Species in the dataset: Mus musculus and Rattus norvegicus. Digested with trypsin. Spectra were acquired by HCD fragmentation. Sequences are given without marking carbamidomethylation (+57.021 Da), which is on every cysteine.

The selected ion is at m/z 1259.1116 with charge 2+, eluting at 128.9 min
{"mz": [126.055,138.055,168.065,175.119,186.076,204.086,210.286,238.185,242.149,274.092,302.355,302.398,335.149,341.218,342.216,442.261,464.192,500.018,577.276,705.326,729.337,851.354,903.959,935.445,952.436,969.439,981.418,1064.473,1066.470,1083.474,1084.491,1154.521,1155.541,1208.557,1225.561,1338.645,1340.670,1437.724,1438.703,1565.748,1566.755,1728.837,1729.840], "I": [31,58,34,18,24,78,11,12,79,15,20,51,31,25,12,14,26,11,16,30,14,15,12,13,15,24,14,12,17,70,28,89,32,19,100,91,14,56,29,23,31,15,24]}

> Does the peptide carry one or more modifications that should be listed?
No, there is none to report.

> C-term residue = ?
Arginine, symbol R.

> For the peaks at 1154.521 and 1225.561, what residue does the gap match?
The gap amounts to 71.040; the matching residue is alanine (A) at residue mass 71.037.

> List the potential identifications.
IQVTTDMYQVLAANTYQLECR
How sure: high, 99%
Could also be: n/a

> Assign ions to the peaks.
y(1) (175.119) | b(2) (242.149) | y(2) (335.149) | b(3) (341.218) | b(3) 13C (342.216) | b(4) (442.261) | y(3) (464.192) | y(4) (577.276) | y(5) (705.326) | b(8) (952.436) | y(7) (969.439) | y(8)-NH3 (1066.470) | y(8) (1083.474) | y(8) 13C (1084.491) | y(9) (1154.521) | y(9) 13C (1155.541) | y(10) (1225.561) | y(11) (1338.645) | y(12) (1437.724) | y(12) 13C (1438.703) | y(13) (1565.748) | y(13) 13C (1566.755) | y(14) (1728.837) | y(14) 13C (1729.840)

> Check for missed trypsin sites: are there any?
Zero missed sites.

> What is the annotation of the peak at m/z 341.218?
The annotation at m/z 341.218 is b(3), which stands for the first 3 residues (IQV), charge 1+.

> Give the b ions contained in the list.
b2, b3, b4 and b8.